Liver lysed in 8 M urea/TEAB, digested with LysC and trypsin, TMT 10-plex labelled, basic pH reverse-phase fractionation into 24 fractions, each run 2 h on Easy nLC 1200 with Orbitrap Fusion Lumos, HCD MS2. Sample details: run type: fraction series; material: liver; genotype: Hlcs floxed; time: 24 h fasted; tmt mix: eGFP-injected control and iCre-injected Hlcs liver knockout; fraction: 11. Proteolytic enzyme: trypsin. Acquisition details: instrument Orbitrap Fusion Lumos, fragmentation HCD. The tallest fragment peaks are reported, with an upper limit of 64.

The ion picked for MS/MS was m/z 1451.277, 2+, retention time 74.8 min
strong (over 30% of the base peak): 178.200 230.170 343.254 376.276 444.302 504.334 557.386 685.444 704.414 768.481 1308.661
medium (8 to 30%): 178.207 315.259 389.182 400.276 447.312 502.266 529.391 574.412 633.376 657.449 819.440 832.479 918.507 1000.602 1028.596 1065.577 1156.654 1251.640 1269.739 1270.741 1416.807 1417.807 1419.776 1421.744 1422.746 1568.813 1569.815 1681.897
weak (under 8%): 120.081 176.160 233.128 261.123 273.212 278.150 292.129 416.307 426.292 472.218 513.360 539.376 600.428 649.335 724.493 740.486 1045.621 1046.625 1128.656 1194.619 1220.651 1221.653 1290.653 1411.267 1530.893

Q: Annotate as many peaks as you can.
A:
y1: 376.276
y2: 447.312
y3: 504.334
y4: 633.376
y5: 704.414
y6: 819.440
y7: 918.507
y8: 1065.577
y9: 1194.619
y10: 1251.640
y11: 1308.661
y12: 1421.744
y13: 1568.813
y14: 1681.897
b1: 343.254
b2: 444.302
b3: 557.386
b4: 685.444
b5: 832.479
b8: 1220.651
y11-H2O: 1290.653
b2-H2O: 426.292
b3-H2O: 539.376
b5-CH4SO: 768.481
b7-CH4SO: 1028.596
b8-CH4SO: 1156.654
b9-CH4SO: 1269.739
b10-CH4SO: 1416.807
a1: 315.259
a2: 416.307
a3: 529.391
a4: 657.449
internal-PY-CO: 233.128
internal-PY: 261.123
internal-YQ: 292.129
internal-LQM[Oxidation]: 389.182
internal-PYQL: 502.266
internal-PYQLF: 649.335
imm F: 120.081
intact tag: 230.170
b8 M+1: 1221.653
b9-CH4SO M+1: 1270.741
b10-CH4SO M+1: 1417.807
y12 M+1: 1422.746
y13 M+1: 1569.815

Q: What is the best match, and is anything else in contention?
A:
  [TMT6plex]-LTLQM[Oxidation]PYQLFIGGEFVDAEGAK[TMT6plex] (prob. 0.99)

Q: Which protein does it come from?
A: Cytosolic 10-formyltetrahydrofolate dehydrogenase (Aldh1l1, Q8R0Y6), residues 416 to 437.